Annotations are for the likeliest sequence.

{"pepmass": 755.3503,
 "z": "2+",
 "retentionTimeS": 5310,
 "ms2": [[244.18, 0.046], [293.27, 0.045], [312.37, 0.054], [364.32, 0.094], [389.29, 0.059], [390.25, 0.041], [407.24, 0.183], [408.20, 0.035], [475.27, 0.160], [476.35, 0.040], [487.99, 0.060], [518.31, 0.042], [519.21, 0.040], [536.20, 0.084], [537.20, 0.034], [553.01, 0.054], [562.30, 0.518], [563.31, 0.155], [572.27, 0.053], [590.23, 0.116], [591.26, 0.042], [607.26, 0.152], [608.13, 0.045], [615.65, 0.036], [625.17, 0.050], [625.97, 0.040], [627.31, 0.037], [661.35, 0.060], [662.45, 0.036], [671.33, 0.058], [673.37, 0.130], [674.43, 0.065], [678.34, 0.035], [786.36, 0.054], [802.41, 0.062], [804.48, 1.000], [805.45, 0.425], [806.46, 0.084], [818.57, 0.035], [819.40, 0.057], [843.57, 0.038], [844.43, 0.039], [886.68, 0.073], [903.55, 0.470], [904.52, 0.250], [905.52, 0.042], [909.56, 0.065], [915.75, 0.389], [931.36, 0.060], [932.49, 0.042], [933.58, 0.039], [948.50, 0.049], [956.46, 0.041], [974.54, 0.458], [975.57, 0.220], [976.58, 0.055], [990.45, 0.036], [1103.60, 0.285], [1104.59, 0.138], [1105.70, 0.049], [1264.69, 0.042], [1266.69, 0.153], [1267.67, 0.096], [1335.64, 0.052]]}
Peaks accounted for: y2 +HR 312.37; y3 +Y 475.27; y4 +S 562.30; y6 +LE 804.48; y7 +V 903.55; y8 +A 974.54; y8++ 487.99; y9 +E 1103.60; y10 +Y 1266.69; b2 +NE 244.18; b3 +Y 407.24; b4 +E 536.20; b5 +A 607.26; b7 +VL 819.40; b8 +E 948.50; b11 +SYH 1335.64; y5-H2O 673.37; y6-H2O 786.36; y8-H2O 956.46; b3-H2O 389.29; b4-H2O 518.31; b5-NH3 590.23; b7-NH3 802.41; b8-NH3 931.36; a6 678.34; b3 M+1 408.20; y3 M+1 476.35; b4 M+1 537.20; y4 M+1 563.31; b5-NH3 M+1 591.26; b5 M+1 608.13; y6 M+1 805.45; y7 M+1 904.52; b8-NH3 M+1 932.49; y8 M+1 975.57; y9 M+1 1104.59; y10 M+1 1267.67
Match: NEYEAVLESYHR (99%)
Error: -2.3 ppm; Matched intensity: 78%; Bond coverage: 10 of 11; From protein: GMP synthase [glutamine-hydrolyzing] (guaA, Q6MLD2); Organism: Bdellovibrio bacteriovorus; Measured neutral mass: 1508.686 Da

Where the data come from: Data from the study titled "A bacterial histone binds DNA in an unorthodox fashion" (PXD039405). Sample details: organism: Bdellovibrio bacteriovorus; material: cells; extract: sucrose gradient top fraction (soluble cytosolic proteins); method: LTQ Orbitrap Velos, CID, 120 min stepped gradient. Proteolysis: trypsin. The fragmentation method was CID. Fragment masses are of low resolution, good to about 0.5 m/z.